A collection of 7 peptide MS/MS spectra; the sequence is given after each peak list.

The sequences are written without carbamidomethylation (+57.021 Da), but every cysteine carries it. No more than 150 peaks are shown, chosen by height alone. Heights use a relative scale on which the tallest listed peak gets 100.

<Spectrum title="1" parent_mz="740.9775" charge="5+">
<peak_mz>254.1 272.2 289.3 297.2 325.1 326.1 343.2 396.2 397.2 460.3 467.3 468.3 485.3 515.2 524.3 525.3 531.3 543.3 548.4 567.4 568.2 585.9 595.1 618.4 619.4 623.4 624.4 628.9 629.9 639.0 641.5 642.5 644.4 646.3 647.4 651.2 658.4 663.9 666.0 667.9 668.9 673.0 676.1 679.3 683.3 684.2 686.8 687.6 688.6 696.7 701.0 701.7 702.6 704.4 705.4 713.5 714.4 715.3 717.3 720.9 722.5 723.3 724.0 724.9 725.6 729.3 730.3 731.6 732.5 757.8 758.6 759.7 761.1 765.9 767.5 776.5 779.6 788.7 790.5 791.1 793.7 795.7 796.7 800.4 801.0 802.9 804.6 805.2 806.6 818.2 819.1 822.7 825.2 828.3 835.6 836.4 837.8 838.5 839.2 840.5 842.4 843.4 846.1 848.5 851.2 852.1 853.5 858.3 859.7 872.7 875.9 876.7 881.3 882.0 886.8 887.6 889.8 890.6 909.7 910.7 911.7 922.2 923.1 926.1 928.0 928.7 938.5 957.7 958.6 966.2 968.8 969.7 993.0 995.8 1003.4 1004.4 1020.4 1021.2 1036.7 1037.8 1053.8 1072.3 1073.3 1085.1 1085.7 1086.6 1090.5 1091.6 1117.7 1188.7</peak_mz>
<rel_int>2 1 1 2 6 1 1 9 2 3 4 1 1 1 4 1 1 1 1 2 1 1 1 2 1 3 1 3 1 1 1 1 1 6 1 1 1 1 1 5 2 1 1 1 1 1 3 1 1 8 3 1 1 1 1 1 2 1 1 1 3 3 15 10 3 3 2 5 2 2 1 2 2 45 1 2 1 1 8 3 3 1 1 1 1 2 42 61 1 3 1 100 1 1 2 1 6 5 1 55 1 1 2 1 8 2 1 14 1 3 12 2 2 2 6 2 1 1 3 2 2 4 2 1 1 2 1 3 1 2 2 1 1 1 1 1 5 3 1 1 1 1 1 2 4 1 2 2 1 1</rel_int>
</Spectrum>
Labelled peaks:
325.1 → b4-H2O
396.2 → b5-H2O
397.2 → b5-H2O M+1
467.3 → b6-H2O
468.3 → b6-H2O M+1
524.3 → b7-H2O
525.3 → b7-H2O M+1
623.4 → b8-H2O
624.4 → b8-H2O M+1
724.0 → y21+++
765.9 → b16++
804.6 → b9
858.3 → b18++
957.7 → y18++
1085.1 → y21++
Ranking:
- EAAAAAGVYLDRPSSAPSAAAAPHELSLASLSGDYRR via the M+2 peak [0.90]

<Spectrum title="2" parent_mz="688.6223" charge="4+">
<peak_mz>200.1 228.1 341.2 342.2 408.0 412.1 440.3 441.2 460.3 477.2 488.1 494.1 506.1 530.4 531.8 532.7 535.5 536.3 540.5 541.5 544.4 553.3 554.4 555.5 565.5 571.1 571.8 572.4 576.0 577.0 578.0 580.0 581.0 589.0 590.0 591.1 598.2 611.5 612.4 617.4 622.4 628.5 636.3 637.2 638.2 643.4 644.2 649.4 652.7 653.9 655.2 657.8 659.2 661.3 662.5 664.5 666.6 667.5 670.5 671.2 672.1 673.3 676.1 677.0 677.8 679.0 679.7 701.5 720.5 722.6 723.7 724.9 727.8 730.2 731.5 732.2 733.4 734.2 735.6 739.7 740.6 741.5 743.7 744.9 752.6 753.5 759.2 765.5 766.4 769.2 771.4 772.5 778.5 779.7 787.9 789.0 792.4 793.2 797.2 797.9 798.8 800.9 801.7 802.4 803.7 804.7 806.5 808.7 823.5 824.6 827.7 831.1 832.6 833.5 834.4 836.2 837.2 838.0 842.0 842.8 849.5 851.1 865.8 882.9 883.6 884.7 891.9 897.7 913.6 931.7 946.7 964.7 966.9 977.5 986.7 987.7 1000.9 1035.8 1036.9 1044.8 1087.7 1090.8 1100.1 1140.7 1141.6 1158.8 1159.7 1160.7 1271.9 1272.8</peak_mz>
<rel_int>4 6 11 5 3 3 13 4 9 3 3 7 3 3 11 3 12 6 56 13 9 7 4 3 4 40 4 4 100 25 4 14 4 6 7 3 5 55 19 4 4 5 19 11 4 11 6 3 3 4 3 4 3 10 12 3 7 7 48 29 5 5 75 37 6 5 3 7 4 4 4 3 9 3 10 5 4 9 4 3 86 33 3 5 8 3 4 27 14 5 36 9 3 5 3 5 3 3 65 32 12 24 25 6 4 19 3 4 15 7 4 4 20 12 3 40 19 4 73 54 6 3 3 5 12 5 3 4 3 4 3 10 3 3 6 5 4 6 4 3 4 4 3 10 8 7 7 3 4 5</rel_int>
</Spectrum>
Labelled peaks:
228.1 → b2
341.2 → b3
440.3 → b4
441.2 → b4 M+1
460.3 → y9++
531.8 → y15+++
535.5 → b5-H2O
540.5 → y10++
544.4 → b10++
553.3 → b5
576.0 → y11++
580.0 → b11++
611.5 → y12++
643.4 → y18+++
676.1 → y13++
731.5 → y14-H2O++
740.6 → y14++
752.6 → b7
753.5 → b7 M+1
765.5 → b14++
771.4 → y22+++
797.2 → y15++
800.9 → b15++
823.5 → b8
824.6 → b8 M+1
832.6 → y16++
842.0 → y24+++
964.7 → y18++
986.7 → b9
987.7 → b9 M+1
1087.7 → b10
1140.7 → b11-H2O
1141.6 → b11-H2O M+1
1271.9 → b12
Ranking:
- NILVLQAAYTALEEAACPVLAAVHGR via the M+1 peak [0.99]

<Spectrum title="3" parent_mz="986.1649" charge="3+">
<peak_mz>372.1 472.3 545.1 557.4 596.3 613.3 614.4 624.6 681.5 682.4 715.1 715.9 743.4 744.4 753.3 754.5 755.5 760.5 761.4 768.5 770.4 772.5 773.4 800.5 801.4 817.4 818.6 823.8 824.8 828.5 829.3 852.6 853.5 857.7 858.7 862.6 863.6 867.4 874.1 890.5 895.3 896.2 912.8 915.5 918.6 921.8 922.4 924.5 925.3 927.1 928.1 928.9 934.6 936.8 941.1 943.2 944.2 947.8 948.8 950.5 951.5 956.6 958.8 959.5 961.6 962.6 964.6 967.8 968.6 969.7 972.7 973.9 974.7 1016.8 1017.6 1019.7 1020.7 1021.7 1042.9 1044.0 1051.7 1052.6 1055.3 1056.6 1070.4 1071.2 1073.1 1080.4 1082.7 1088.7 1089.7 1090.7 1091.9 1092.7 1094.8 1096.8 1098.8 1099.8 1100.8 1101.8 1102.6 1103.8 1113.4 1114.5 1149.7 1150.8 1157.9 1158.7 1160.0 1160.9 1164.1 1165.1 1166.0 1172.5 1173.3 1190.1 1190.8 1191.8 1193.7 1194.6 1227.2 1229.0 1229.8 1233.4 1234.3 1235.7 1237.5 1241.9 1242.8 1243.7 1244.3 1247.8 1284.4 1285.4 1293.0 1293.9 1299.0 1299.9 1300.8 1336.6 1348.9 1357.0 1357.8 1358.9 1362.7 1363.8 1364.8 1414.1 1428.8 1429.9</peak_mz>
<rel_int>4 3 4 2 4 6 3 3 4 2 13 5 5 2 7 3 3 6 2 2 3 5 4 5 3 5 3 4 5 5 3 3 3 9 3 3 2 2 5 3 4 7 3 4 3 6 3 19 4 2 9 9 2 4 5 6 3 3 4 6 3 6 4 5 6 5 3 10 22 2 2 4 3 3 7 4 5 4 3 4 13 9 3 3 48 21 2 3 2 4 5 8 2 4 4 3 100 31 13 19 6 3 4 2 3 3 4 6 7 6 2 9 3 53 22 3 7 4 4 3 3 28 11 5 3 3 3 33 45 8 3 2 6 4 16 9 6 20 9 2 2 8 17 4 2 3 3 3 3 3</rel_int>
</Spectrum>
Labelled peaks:
372.1 → b3
613.3 → b5
715.1 → y13++
817.4 → b7
818.6 → b7 M+1
857.7 → y16++
924.5 → y25+++
1070.4 → y20++
1098.8 → y21++
1172.5 → y22++
1229.0 → y23++
1242.8 → b11
1293.0 → y24++
1428.8 → y13
1429.9 → y13 M+1
Ranking:
- NAWQLFGPSLQGLDPAAERPMLEATSR via the M+1 peak [0.85]

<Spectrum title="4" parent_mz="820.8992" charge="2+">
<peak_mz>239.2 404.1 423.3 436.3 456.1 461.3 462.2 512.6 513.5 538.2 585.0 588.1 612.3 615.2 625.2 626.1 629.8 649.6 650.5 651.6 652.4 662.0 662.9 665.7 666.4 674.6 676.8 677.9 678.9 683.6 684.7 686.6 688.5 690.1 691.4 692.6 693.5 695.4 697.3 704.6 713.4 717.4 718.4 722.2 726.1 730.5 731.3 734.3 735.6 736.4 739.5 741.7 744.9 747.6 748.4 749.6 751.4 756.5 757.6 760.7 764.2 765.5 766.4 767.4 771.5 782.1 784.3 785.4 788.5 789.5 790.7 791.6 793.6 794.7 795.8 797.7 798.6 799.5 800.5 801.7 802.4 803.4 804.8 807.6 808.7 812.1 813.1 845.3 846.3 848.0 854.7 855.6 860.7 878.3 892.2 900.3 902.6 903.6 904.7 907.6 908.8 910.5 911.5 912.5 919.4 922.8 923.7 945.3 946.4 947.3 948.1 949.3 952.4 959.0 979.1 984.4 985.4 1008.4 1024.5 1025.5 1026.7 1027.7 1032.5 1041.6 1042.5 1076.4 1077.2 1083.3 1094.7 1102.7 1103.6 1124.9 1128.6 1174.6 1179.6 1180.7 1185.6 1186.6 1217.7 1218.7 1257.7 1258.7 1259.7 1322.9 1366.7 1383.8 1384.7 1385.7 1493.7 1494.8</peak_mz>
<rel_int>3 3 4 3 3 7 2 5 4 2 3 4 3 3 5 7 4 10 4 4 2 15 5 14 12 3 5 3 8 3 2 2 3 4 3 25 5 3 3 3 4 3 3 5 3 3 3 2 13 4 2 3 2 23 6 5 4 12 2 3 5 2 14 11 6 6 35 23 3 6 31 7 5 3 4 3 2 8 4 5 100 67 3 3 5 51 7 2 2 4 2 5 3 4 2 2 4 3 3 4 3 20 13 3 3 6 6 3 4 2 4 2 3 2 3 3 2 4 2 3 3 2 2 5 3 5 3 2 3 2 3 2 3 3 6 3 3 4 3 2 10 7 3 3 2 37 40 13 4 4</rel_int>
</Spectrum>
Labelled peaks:
239.2 → b2-H2O
423.3 → y3
538.2 → y4
666.4 → y5
692.6 → y12++
713.4 → b7-NH3
730.5 → b7
747.6 → y13-H2O++
756.5 → y13++
910.5 → y7
911.5 → y7 M+1
1041.6 → y8
1042.5 → y8 M+1
1102.7 → b10
1128.6 → y9
1185.6 → y10
1217.7 → b11
1218.7 → b11 M+1
1383.8 → y12
1384.7 → y12 M+1
1493.7 → y13-H2O
Ranking:
- KQPTGSMPFQDFTR via the M+1 peak [0.99]

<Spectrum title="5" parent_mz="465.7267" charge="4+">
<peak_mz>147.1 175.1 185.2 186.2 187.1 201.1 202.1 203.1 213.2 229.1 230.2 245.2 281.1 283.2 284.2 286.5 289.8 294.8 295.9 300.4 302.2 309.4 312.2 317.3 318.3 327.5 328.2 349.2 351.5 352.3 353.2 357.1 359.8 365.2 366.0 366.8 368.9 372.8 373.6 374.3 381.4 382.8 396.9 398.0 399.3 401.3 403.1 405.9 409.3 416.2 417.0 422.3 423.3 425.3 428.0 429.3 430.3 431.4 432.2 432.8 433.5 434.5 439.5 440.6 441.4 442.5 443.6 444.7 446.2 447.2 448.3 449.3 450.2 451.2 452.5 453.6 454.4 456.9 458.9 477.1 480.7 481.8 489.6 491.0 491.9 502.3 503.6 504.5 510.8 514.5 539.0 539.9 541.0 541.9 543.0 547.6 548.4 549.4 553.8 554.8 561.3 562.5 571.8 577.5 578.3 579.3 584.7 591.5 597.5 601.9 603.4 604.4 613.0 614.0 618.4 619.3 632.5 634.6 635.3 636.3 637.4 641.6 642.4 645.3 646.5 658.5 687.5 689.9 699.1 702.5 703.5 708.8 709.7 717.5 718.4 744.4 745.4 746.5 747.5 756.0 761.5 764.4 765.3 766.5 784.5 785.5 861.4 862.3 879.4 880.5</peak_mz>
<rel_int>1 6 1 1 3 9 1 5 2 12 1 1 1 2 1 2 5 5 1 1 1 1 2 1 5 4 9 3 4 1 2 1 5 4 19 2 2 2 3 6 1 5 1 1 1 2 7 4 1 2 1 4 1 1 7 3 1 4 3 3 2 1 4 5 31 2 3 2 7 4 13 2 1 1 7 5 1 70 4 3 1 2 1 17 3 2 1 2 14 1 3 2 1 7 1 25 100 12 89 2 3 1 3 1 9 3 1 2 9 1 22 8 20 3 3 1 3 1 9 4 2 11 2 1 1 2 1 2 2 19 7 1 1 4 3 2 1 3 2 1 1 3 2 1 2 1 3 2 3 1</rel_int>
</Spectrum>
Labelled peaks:
312.2 → y2
349.2 → b3
366.0 → y9+++
441.4 → y7++
491.0 → y8++
548.4 → y9++
578.3 → b5
579.3 → b5 M+1
613.0 → y10++
635.3 → b6
636.3 → b6 M+1
641.6 → y11++
764.4 → b7
765.3 → b7 M+1
879.4 → b8
880.5 → b8 M+1
Ranking:
- KGYNDGEDVAHTFLHR via the M+1 peak [0.99]

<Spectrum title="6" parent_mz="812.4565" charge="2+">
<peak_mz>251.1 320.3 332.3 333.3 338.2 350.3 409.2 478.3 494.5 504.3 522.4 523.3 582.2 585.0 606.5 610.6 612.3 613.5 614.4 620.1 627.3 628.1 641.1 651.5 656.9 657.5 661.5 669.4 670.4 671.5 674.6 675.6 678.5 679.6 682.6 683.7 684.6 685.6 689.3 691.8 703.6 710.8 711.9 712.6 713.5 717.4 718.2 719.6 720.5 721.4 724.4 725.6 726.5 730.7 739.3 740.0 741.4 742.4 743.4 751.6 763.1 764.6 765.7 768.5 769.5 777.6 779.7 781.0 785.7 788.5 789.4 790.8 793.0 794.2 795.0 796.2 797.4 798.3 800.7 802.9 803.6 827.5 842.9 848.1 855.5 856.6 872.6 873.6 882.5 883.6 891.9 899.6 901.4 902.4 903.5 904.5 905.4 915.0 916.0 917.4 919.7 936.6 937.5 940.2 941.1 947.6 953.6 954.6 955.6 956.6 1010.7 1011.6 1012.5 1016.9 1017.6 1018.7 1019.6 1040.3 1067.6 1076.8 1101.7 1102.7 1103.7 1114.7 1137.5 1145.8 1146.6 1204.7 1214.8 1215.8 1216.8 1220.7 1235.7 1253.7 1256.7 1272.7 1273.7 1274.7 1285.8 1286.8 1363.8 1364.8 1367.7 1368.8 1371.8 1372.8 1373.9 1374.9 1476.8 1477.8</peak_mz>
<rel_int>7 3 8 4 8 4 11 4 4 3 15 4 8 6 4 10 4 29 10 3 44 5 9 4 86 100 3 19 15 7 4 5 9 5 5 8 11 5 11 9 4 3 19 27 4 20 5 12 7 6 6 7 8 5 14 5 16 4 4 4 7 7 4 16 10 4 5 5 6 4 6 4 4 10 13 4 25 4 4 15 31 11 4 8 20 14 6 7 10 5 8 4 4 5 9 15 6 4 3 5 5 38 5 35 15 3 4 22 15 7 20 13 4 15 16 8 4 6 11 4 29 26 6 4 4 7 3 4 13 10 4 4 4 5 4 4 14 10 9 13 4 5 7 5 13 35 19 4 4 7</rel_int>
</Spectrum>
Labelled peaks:
320.3 → b3-H2O
338.2 → b3
409.2 → b4
494.5 → a5
504.3 → b5-H2O
522.4 → b5
523.3 → b5 M+1
613.5 → y5
614.4 → y5 M+1
651.5 → b6-H2O
669.4 → b6
711.9 → y12++
724.4 → y6-NH3
741.4 → y6
742.4 → y6 M+1
768.5 → b7
769.5 → b7 M+1
802.9 → precursor-H2O++
855.5 → y7
856.6 → y7 M+1
882.5 → b8
883.6 → b8 M+1
954.6 → y8
955.6 → y8 M+1
1010.7 → b9
1011.6 → b9 M+1
1101.7 → y9
1214.8 → y10
1215.8 → y10 M+1
1235.7 → b11
1285.8 → y11
1363.8 → b12
1476.8 → b13
Ranking:
- SLHALFVNQPQQIK via the M+1 peak [0.99]

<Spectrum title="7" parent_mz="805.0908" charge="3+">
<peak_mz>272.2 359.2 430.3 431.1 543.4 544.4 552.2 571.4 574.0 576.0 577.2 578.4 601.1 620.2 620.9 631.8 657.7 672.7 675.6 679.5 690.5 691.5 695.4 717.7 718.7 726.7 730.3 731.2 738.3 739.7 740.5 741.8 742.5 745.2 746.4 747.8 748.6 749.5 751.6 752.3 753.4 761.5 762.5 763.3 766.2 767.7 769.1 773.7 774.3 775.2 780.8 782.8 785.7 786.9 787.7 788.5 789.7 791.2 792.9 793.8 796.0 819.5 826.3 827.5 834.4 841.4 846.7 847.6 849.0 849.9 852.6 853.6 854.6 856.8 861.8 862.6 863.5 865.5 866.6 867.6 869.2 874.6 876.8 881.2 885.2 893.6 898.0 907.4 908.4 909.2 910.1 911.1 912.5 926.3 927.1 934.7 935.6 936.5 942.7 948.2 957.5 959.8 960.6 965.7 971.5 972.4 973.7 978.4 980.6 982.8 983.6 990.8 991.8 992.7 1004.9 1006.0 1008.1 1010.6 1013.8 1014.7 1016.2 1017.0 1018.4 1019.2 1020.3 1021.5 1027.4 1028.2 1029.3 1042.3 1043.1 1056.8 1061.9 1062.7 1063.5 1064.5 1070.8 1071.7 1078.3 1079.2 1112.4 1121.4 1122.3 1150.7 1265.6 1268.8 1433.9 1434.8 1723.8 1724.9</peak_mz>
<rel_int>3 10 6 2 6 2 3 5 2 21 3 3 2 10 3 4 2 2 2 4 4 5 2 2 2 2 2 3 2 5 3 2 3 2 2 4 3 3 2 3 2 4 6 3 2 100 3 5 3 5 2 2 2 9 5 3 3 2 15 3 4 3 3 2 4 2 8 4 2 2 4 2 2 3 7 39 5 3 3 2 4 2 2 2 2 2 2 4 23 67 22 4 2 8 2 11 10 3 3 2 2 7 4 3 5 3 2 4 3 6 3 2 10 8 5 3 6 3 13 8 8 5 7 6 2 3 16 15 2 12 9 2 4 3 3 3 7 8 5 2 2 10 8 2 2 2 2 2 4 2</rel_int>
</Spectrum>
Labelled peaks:
359.2 → y3
430.3 → y4
431.1 → y4 M+1
543.4 → y5
544.4 → y5 M+1
576.0 → y10++
690.5 → y6
752.3 → b8
819.5 → y7
865.5 → b9
908.4 → y16++
991.8 → b19++
1013.8 → y18++
1027.4 → b20++
1042.3 → y19++
1063.5 → y9
1064.5 → y9 M+1
1121.4 → y21++
1265.6 → y11
Ranking:
- VASAGPLRLPLADSEDEFLASPR via the M+2 peak [0.99]

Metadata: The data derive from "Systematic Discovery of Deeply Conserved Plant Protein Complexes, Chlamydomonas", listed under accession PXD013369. The sample comes from Chlamydomonas reinhardtii. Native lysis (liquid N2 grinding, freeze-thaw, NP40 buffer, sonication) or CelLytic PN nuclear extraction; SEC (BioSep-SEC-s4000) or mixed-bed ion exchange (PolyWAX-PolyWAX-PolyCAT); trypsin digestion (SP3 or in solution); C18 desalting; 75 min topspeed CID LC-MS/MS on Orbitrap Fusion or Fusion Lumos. Conditions of this sample: run type: fraction series; strain: UTEX 2337 (cell wall-less); material: whole cells; extract: nuclear extract (CelLytic PN kit); method: size exclusion fractionation (BioSep-SEC-s4000), Orbitrap Fusion; fraction: 27. Protein digestion was performed with trypsin. MS2 resolution: low (0.5 m/z tolerance).